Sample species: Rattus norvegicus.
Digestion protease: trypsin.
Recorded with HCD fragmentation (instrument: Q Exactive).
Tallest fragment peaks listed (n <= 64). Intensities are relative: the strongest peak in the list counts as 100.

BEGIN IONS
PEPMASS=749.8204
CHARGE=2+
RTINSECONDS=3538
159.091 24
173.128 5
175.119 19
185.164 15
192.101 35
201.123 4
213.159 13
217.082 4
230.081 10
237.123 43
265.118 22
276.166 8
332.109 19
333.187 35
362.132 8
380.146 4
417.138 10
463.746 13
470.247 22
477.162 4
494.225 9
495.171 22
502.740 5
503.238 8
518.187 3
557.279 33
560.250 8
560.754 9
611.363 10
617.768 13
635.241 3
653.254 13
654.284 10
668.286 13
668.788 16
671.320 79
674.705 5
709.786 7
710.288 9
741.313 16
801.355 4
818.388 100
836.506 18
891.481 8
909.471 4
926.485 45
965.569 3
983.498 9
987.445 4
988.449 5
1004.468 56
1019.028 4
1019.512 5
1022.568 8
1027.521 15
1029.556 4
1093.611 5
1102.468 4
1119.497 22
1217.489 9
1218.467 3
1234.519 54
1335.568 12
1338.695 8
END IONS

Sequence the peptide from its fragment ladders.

The precursor has m/z 749.8204 and charge 2+, which gives a neutral mass of 1497.626 Da.

In the y series, reading runs from the C-terminus and begins at water plus a proton (19.018):
y1 175.119: +156.101 = R
y2 276.166: +101.047 = T
y3 333.187: +57.021 = G
y4 470.247: +137.060 = H
y5 557.279: +87.032 = S
y6 671.320: +114.041 = N
y7 818.388: +147.068 = F
y8 1004.468: +186.080 = W
y9 1119.497: +115.029 = D
y10 1234.519: +115.022 = D
y11 1335.568: +101.049 = T
Gap from the last y ion to MH+: 163.07 = Y

Beginning at a proton (1.007), read the b ions from the N-terminus:
b2 265.118: +264.111 = a gap that could be T + Y
b3 380.146: +115.028 = D
b4 495.171: +115.025 = D

The matching sequence is YTDDWFNSHGTR, which has a calculated mass of 1497.627 Da.

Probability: 0.99
Identified fragments:
159.09: imm(W)
175.12: y_1
217.08: int(TD)
237.12: a_2
265.12: b_2
276.17: y_2
332.11: int(TDD)
333.19: y_3
362.13: b_3-18
380.15: b_3
417.14: int(DDW)
470.25: y_4
477.16: b_4-18
494.23: y_8-17^2+
495.17: b_4
502.74: y_8^2+
518.19: int(TDDW)
557.28: y_5
560.25: y_9^2+
560.75: y_9^2+ isotope
617.77: y_10^2+
668.29: y_11^2+
668.79: y_11^2+ isotope
671.32: y_6
741.31: precursor-17^2+
801.36: y_7-17
818.39: y_7
987.45: y_8-17
1004.47: y_8
1102.47: y_9-17
1119.50: y_9
1217.49: y_10-17
1234.52: y_10
1335.57: y_11